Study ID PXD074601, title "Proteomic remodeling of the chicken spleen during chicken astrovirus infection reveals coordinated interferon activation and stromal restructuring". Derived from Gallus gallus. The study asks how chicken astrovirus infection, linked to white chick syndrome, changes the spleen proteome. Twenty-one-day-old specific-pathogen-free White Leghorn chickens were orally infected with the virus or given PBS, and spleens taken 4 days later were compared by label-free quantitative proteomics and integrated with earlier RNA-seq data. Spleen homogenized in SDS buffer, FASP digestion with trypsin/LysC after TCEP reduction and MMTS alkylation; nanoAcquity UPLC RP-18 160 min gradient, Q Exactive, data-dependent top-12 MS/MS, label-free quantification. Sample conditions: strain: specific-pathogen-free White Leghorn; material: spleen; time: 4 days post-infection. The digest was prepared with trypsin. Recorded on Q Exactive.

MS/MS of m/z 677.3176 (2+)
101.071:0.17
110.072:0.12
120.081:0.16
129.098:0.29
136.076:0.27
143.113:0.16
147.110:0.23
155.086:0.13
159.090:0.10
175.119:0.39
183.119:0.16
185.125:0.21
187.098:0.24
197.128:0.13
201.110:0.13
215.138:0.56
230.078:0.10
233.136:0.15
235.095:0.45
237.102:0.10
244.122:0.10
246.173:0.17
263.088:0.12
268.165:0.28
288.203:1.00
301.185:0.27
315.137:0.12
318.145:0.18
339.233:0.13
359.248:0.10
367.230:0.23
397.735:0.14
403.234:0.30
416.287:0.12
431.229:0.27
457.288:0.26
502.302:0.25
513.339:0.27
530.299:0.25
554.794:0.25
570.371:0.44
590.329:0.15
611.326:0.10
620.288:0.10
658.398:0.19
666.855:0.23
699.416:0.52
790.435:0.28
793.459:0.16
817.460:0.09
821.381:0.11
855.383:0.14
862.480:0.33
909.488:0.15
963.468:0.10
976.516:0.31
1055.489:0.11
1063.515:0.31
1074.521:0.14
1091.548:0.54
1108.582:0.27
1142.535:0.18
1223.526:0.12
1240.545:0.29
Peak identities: 147.11 (y1 +K), 301.19 (y3 +PG), 457.29 (y4 +R), 570.37 (y5 +I), 699.42 (y6 +E), 862.48 (y7 +Y), 976.52 (y8 +N), 1091.55 (y9 +D), 1240.55 (y10 +C[Methylthio]), 263.09 (b2 +LC[Methylthio]), 1074.52 (y9-NH3), 1223.53 (y10-NH3), 235.10 (a2), 136.08 (immonium Y)
Best hit: LC[Methylthio]DNYEIRPGK (confidence 99%)
Formula: C57H92N16O18S2 | Error: -0.8 ppm | Protein's organism: Gallus gallus | Precursor neutral mass: 1352.621 Da | Order not fixed by the main ion series: P9-G10